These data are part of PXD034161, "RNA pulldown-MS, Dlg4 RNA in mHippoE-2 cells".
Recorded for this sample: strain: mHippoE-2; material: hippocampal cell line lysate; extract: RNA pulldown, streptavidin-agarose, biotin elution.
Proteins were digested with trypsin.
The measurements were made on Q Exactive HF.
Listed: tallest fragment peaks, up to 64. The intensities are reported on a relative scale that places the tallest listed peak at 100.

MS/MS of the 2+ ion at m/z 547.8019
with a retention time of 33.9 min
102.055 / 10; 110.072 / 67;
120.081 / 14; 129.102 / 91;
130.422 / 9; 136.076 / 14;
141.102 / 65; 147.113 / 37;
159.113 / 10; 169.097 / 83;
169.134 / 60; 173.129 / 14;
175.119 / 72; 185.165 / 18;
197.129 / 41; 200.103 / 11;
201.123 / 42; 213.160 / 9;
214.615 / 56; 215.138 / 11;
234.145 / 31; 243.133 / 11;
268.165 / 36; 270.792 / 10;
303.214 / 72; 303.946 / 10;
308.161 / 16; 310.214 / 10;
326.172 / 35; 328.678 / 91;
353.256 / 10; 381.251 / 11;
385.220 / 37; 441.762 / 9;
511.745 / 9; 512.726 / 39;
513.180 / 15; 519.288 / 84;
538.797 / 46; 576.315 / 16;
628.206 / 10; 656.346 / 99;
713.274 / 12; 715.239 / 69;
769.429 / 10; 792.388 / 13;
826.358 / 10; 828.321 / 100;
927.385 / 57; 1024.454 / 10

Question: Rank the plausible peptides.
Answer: [Gln->pyro-Glu]-QTLLHSEKR (0.99)

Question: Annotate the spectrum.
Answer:
| m/z | ion |
|---|---|
| 102.055 | E immonium |
| 110.072 | H immonium |
| 175.119 | y1 |
| 303.214 | y2 |
| 308.161 | b3-H2O |
| 326.172 | b3 |
| 328.678 | y5++ |
| 385.220 | y6++ |
| 441.762 | y7++ |
| 519.288 | y4 |
| 538.797 | parent-H2O++ |
| 576.315 | b5 |
| 656.346 | y5 |
| 769.429 | y6 |
| 792.388 | b7 |

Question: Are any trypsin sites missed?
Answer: 1 left uncut: after K8.